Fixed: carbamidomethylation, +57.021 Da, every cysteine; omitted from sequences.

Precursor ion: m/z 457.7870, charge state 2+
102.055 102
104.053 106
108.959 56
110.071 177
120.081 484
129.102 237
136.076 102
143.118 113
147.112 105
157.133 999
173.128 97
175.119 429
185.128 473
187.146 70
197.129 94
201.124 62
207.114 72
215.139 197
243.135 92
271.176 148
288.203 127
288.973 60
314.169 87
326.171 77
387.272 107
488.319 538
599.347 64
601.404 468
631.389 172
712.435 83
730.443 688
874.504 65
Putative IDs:
#1 ALEITVLR (confidence 99%)
Elemental formula: C41H75N11O12 | Monoisotopic mass: 913.5597 Da | Error: -0.2 ppm | Share of listed intensity explained: 72% | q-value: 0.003 | Termini: one end was not made by the enzyme | Stretches of unproven order: A1-L2
Ion assignments:
ion	m/z
E immonium	102.06
a(2)	157.13
TV-CO internal	173.13
y(1)	175.12
b(2)	185.13
IT-CO internal	187.15
IT-H2O internal	197.13
TV internal	201.12
IT internal	215.14
LE internal	243.14
y(2)-NH3	271.18
y(2)	288.20
b(3)	314.17
y(3)	387.27
y(4)	488.32
y(5)	601.40
y(6)-H2O	712.44
y(6)	730.44

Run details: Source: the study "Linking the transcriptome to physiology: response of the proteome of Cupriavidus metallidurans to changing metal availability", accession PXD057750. The specimen is from Cupriavidus metallidurans CH34. Conditions of this sample: medium: Tris-buffered mineral salt medium with sodium gluconate. Peptides were generated by digestion with trypsin. Measured on Orbitrap Exploris 480 (HCD).